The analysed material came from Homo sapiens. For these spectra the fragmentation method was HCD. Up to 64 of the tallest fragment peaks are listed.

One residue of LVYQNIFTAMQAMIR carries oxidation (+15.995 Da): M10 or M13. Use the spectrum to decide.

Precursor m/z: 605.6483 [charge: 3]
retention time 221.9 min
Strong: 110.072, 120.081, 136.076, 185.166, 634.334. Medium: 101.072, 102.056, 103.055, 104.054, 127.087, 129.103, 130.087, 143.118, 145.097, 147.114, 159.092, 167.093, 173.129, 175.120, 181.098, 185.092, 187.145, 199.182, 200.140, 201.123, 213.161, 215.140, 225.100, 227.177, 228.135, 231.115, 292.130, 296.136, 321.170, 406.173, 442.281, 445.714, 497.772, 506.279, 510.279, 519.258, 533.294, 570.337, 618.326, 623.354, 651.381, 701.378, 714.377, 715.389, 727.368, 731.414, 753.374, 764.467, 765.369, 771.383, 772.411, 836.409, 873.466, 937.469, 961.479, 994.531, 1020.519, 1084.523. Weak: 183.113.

Putting the modification on M13 matches y4 at 506.279 and y5 at 634.334; putting it on M10 does not. site: M13 | peptide: LVYQNIFTAMQAM[Oxidation]IR.

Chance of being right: 0.99
Labelled peaks:
m/z 175.12: y1 +R
m/z 506.28: y4 +AM[Oxidation]I
m/z 634.33: y5 +Q
m/z 765.37: y6 +M
m/z 836.41: y7 +A
m/z 937.47: y8 +T
m/z 1084.52: y9 +F
m/z 213.16: b2 +LV
m/z 618.33: b5 +YQN
m/z 731.41: b6 +I
m/z 442.28: y4-CH4SO
m/z 570.34: y5-CH4SO
m/z 701.38: y6-CH4SO
m/z 772.41: y7-CH4SO
m/z 873.47: y8-CH4SO
m/z 714.38: b6-NH3
m/z 185.17: a2
m/z 200.14: int NI-CO
m/z 228.14: int NI
m/z 292.13: int YQ
m/z 406.17: int YQN
m/z 519.26: int YQNI
m/z 101.07: imm. Q
m/z 104.05: imm. M
m/z 120.08: imm. F
m/z 136.08: imm. Y